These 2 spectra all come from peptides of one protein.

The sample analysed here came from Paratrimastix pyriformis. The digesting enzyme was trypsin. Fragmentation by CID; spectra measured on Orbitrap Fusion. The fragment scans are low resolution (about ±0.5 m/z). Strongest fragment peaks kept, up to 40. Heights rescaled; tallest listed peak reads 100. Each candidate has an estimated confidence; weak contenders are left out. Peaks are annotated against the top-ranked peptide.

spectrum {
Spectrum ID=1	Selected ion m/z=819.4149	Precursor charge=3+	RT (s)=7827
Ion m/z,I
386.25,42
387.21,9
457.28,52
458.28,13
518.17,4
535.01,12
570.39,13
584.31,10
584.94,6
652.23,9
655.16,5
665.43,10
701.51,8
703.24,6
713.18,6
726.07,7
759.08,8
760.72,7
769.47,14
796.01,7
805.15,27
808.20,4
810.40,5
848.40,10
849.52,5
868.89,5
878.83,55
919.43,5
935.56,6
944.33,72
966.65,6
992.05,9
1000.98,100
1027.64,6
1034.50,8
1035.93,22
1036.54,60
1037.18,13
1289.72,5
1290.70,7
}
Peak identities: 386.25 [y3], 457.28 [y4], 570.39 [y5], 701.51 [y6], 848.40 [y7], 919.43 [y8], 1034.50 [y19²⁺], 652.23 [b3], 810.40 [b5], 966.65 [b7], 769.47 [b12²⁺], 805.15 [b13²⁺], 878.83 [b14²⁺], 944.33 [b15²⁺], 1000.98 [b16²⁺], 1035.93 [b17²⁺], 387.21 [y3+i], 458.28 [y4+i]
Best candidate: [TMT6plex]-C[Carbamidomethyl]YVGTGVQNTDIAFMLAPNR (high)

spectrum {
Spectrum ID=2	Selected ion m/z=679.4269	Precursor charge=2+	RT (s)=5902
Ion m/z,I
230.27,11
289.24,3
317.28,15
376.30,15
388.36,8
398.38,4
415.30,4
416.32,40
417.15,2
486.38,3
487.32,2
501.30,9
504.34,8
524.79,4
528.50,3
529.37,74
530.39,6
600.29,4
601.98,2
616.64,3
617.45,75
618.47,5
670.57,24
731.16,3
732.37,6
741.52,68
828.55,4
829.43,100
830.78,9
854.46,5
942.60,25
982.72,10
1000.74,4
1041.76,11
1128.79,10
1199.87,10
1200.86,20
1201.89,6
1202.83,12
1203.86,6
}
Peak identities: 376.30 [y1], 504.34 [y2], 617.45 [y3], 732.37 [y4], 829.43 [y5], 415.30 [y5²⁺], 942.60 [y6], 1041.76 [y7], 317.28 [b1], 416.32 [b2], 529.37 [b3], 741.52 [b5], 854.46 [b6], 982.72 [b7], 486.38 [y2-H2O], 600.29 [y3-NH3], 398.38 [b2-H2O], 289.24 [a1], 388.36 [a2], 501.30 [a3], 670.57 [precursor-H2O²⁺], 417.15 [b2+i], 530.39 [b3+i], 618.47 [y3+i]
Best candidate: [TMT6plex]-SVLPDLQK[TMT6plex] (high)

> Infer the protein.
Radial spoke head protein 9 homolog (PAPYR_6266, A0ABQ8UFW8).

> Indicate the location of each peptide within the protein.
SVLPDLQK (26-33), CYVGTGVQNTDIAFMLAPNR (294-313).

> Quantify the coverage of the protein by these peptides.
The coverage comes to 28 of 359 residues, or 8%.